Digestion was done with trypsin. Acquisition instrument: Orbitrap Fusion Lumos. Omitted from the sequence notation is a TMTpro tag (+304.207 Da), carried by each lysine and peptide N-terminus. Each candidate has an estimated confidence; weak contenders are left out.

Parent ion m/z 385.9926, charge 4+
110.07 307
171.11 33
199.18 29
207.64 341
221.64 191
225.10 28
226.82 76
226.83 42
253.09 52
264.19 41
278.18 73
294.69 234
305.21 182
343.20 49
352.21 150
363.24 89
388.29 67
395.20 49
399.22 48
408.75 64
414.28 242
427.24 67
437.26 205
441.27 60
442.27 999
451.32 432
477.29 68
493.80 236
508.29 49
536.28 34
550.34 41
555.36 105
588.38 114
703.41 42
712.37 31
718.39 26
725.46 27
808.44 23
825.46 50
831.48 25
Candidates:
1. HILGLDHK - 0.99
Formula: C58[13C]14H119N15[15N]4O17
Calculated monoisotopic mass: 1539.9382 Da
Mass error: +2.0 ppm
Intensity explained: 80%
Neutral mass: 1539.941 Da
Residues the ladder does not order: none
Peak labels: 442.27 = b1, 451.32 = y1, 110.07 = imm. H, 414.28 = a1, 493.80 = y6^2, 294.69 = y2^2, 437.26 = y5^2, 221.64 = b1^2, 305.21 = whole tag, 352.21 = y3^2, 588.38 = y2, 555.36 = b2, 363.24 = b4^2, 278.18 = b2^2, 477.29 = b6^2, 408.75 = y4^2, 253.09 = int(DH), 343.20 = y3-H2O^2, 399.22 = int(LGLD), 703.41 = y3, 550.34 = y7^2, 171.11 = int(LG), 225.10 = int(DH-CO), 725.46 = b4